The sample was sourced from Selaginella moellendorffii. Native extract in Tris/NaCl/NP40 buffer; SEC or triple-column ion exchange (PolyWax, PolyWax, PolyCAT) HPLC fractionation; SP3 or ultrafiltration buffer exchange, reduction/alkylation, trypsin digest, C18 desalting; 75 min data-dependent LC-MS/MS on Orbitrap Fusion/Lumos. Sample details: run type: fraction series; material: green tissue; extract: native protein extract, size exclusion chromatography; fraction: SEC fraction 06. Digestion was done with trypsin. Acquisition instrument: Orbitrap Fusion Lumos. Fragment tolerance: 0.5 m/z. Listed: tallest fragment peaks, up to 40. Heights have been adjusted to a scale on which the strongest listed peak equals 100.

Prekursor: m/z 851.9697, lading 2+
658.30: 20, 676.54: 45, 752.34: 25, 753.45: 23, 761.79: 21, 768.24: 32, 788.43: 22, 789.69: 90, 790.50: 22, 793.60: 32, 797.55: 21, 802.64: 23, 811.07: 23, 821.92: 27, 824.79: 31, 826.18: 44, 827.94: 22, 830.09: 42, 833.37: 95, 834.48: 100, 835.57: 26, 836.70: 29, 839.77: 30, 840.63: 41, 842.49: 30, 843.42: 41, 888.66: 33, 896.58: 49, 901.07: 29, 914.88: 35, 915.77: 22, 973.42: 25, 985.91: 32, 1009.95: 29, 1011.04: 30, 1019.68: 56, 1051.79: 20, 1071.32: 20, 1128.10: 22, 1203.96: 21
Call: IGTLDALMVLSDDLVK (prob. 90%)
Mods: none | Molecular formula: C75H131N17O25S | Monoisotopic mass: 1701.9223 Da | Mass error: +1.5 ppm | Intensity explained: 24% | Cleavages seen: 5 of 15 | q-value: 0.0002 | Source protein: V-type proton ATPase subunit C (SELMODRAFT_111716, D8S9Y0) | Residues: 49-64 | Neutral mass: 1701.925 Da
Identified fragments: 676.54 -> y6 | 789.69 -> y7 | 790.50 -> y7 13C | 797.55 -> b8-H2O | 843.42 -> precursor-H2O(2+) | 888.66 -> y8 | 1019.68 -> y9 | 1203.96 -> y11